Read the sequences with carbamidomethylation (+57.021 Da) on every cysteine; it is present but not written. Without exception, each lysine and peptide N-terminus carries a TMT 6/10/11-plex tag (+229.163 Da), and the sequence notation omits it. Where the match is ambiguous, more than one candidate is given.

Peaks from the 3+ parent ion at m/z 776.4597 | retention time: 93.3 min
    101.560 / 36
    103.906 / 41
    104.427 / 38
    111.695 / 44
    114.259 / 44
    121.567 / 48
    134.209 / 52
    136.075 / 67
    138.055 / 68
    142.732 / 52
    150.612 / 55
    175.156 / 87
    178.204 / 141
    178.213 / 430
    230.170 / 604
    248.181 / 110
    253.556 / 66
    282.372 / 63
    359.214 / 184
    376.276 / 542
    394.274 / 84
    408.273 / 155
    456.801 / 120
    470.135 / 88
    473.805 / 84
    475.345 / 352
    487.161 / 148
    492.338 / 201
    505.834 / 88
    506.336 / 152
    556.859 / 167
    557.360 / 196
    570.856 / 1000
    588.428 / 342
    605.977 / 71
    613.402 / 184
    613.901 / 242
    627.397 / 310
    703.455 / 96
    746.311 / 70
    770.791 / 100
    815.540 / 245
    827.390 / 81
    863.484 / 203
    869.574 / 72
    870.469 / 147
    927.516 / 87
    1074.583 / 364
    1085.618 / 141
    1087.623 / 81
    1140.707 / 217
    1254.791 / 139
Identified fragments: 376.28 is y1 +K, 475.35 is y2 +V, 588.43 is y3 +L, 703.46 is y4 +N(deam), 863.48 is y5 +C, 1074.58 is y7 +PN, 359.21 is b1 +E, 815.54 is b3 +VK, 408.27 is b3^2+, 456.80 is b4^2+ +P, 506.34 is b5^2+ +V, 1140.71 is b6 +E, 570.86 is b6^2+, 627.40 is b7^2+ +L, 870.47 is b11^2+, 770.79 is p-NH3^3+, 487.16 is PNCN(deam) internal, 230.17 is intact tag
Candidate: EVKPVELPNCN(deam)LVK, firm, 99%
Modified residues: deamidation on N11; Chemical formula: C96[13C]12H182N21[15N]3O29S; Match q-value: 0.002; From protein: Paraoxonase (PON1, A0ABI7WBS0); Location: 33-46; Taxon: Felis catus; Observed mass: 2326.357 Da; Order taken from the database: V2-K3, P8-N9

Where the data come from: Sample from Felis catus. The sample was digested using trypsin. Instrument: Orbitrap Fusion Lumos.